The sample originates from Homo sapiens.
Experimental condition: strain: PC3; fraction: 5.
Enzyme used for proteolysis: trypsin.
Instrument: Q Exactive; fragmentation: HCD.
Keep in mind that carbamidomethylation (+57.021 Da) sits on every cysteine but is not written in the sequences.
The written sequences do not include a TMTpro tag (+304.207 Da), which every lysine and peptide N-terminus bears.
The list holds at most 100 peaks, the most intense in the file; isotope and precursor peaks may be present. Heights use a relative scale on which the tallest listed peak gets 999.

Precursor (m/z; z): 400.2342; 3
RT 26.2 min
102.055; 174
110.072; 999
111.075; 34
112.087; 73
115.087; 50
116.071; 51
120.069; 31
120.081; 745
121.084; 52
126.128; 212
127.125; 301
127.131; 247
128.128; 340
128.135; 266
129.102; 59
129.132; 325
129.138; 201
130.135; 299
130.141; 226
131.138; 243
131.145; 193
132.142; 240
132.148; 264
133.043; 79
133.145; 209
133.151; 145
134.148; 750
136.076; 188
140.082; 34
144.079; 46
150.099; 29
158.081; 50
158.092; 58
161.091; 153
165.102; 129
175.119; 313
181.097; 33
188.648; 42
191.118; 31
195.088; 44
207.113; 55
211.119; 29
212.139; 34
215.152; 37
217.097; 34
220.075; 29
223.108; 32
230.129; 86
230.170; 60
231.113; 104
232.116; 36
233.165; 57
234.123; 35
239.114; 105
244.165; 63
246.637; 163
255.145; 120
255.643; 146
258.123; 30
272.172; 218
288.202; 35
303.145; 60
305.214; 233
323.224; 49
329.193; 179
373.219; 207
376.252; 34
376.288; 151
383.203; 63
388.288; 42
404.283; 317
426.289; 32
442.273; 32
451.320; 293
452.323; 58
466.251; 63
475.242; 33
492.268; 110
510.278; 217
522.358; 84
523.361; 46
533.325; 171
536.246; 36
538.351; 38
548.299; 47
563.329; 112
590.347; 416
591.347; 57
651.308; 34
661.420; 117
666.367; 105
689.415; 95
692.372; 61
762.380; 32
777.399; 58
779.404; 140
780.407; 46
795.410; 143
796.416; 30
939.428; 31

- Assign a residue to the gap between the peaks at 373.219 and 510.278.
  Delta = 137.059; match: histidine (H) (residue mass 137.059).

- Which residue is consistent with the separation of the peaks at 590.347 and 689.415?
  The gap equals 99.068 and corresponds to valine (V), which has a residue mass of 99.068.

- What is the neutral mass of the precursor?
  Result 1197.681 Da; calc: (m/z − 1.00728) × 3.

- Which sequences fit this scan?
  VEGVHTPR
Probability correct: 99%

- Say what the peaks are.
  imm(E) 102.055, imm(H) 110.072, imm(H) iso1 111.075, imm(R-NH3) 112.087, reporter 126.128, reporter 127.125, reporter 127.131, reporter 128.128, reporter 128.135, reporter 129.132, reporter 129.138, reporter 130.135, reporter 130.141, reporter 131.138, reporter 131.145, reporter 132.142, reporter 132.148, reporter 133.145, reporter 133.151, reporter 134.148, y1-NH3 158.092, y1 175.119, int. HT-CO 211.119, int. HT 239.114, y4-H2O++ 246.637, y2-NH3 255.145, y4++ 255.643, y2 272.172, cleaved tag 305.214, y3 373.219, a1 376.288, b1 404.283, y4-H2O 492.268, y4 510.278, b2 533.325, b3 590.347, b3 iso1 591.347, a4 661.420, y6 666.367, b4 689.415, y7-H2O 777.399, y7 795.410, y7 iso1 796.416

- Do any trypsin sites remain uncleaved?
  No missed cleavages.

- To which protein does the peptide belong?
  Phosphofurin acidic cluster sorting protein 1 (PACS1, Q6VY07), residues 499 to 506.